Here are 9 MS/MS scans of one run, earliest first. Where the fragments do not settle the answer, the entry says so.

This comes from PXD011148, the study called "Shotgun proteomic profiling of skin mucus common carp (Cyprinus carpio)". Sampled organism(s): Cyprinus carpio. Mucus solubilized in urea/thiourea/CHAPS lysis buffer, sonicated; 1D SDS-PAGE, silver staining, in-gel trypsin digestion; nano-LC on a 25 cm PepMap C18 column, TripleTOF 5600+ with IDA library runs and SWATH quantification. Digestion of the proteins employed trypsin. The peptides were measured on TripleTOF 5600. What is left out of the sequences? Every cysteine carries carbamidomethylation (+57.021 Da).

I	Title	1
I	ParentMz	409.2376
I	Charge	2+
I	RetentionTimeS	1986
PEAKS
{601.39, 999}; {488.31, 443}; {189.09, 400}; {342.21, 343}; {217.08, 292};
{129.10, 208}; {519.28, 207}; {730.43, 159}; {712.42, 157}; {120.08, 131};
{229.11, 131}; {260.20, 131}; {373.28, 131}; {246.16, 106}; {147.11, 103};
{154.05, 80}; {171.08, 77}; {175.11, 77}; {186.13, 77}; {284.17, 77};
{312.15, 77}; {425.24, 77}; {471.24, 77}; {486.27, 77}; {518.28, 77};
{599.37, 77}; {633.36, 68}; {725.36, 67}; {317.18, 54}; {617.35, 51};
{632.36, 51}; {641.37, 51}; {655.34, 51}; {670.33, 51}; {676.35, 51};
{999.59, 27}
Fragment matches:
y1	147.11
a2	189.09
b2	217.08
y2	260.20
b3-H2O	312.15
y3	373.28
y4	488.31
y5	601.39
y6-H2O	712.42
y6	730.43
Top hit: SEIDLLK
Match confidence: fairly confident
Cleavages seen: 6 of 6

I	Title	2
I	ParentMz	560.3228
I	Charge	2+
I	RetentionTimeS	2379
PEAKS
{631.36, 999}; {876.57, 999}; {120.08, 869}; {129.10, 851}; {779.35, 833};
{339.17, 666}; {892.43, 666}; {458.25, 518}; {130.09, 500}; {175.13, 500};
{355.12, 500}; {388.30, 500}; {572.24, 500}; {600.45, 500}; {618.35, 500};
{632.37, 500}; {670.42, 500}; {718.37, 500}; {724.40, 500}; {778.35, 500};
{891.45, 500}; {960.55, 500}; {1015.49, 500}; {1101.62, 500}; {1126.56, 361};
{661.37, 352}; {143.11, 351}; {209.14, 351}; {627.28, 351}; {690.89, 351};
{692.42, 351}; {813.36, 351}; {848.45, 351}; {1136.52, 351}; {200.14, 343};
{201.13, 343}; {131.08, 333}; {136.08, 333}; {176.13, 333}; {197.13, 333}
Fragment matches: nothing assigned
Top hit: unknown

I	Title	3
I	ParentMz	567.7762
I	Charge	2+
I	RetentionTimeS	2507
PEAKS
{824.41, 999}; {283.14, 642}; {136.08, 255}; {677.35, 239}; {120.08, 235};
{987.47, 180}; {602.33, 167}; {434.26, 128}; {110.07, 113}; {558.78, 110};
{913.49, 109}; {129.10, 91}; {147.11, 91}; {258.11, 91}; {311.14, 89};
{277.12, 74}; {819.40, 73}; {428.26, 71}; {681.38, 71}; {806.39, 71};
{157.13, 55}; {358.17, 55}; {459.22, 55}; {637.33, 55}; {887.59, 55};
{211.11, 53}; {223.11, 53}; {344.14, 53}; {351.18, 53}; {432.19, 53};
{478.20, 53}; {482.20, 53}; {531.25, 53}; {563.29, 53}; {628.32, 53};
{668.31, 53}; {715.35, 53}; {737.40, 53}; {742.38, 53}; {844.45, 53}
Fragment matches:
immonium F	120.08
y1-H2O	129.10
immonium Y	136.08
y1	147.11
int(FE)	277.12
a2	283.14
b2	311.14
y4	434.26
y6	677.35
y7	824.41
y8	987.47
Top hit: FYFENSLSK
Match confidence: fairly confident
Cleavages seen: 5 of 8

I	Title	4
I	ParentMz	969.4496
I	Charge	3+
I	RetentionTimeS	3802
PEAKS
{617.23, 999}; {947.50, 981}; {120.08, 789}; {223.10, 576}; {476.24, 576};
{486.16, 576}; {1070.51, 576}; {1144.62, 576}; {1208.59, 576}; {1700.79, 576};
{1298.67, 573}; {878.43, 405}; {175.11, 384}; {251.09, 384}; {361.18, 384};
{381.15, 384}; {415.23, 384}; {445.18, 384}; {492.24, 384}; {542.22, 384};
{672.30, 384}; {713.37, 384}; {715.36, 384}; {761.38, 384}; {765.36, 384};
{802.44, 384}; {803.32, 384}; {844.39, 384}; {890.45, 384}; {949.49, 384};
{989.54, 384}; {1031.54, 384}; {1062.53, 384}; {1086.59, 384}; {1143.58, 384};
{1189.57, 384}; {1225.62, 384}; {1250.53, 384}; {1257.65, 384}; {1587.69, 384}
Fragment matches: nothing assigned
Top hit: not identified

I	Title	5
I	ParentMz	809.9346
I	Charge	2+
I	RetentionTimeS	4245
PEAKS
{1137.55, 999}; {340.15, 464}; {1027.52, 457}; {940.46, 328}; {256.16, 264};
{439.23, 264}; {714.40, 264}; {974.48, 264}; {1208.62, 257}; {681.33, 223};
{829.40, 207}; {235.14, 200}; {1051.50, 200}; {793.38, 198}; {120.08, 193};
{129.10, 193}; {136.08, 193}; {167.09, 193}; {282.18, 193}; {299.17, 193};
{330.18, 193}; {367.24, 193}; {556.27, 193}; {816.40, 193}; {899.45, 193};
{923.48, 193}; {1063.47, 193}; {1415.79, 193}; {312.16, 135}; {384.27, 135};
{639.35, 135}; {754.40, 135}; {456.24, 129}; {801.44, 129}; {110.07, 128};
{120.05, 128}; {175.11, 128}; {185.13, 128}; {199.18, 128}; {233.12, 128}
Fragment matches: nothing assigned
Top hit: unknown

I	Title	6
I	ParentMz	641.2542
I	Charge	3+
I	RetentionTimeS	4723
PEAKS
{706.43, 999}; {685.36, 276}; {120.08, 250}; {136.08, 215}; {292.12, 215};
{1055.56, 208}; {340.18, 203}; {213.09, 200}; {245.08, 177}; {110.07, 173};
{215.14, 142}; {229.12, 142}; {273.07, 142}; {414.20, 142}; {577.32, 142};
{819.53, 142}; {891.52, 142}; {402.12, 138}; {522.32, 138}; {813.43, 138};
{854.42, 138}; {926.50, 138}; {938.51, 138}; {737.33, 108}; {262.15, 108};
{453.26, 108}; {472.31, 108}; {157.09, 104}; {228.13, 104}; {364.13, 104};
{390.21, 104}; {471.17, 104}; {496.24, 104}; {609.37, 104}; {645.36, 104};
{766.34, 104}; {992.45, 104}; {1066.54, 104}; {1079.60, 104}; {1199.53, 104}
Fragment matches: nothing assigned
Top hit: unknown

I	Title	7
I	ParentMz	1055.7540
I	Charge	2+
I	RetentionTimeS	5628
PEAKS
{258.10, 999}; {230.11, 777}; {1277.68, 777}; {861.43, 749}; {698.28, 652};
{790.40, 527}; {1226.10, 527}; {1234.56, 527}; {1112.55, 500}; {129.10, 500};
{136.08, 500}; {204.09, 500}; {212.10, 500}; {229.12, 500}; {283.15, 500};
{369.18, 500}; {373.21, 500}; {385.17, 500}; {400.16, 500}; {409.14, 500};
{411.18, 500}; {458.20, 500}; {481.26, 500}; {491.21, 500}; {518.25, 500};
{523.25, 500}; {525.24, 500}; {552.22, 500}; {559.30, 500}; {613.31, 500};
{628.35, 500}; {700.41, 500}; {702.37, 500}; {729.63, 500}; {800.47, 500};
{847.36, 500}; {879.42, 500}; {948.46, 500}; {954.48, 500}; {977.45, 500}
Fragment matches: nothing assigned
Top hit: not identified

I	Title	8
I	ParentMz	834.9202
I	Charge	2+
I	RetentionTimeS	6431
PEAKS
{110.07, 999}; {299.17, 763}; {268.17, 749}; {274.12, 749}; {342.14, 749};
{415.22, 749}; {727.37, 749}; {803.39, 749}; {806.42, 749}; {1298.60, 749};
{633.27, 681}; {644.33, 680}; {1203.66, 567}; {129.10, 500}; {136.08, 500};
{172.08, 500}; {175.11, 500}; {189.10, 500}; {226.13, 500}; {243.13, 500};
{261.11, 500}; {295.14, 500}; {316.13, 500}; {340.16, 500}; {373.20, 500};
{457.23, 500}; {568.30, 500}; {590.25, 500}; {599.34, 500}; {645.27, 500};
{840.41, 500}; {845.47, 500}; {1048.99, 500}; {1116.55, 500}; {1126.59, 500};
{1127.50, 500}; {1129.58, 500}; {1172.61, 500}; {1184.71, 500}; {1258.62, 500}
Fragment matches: nothing assigned
Top hit: none found

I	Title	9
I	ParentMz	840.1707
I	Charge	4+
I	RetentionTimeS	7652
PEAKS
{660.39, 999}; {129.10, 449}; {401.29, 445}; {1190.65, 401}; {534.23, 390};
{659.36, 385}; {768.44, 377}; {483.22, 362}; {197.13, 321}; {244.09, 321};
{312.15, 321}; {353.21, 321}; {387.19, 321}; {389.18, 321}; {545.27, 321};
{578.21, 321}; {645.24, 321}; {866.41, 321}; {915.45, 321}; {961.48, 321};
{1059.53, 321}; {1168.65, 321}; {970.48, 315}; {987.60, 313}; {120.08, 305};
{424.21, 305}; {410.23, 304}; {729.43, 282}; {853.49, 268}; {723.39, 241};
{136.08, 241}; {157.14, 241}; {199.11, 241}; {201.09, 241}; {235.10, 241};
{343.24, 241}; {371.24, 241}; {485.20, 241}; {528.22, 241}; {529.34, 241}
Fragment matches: nothing assigned
Top hit: no peptide assigned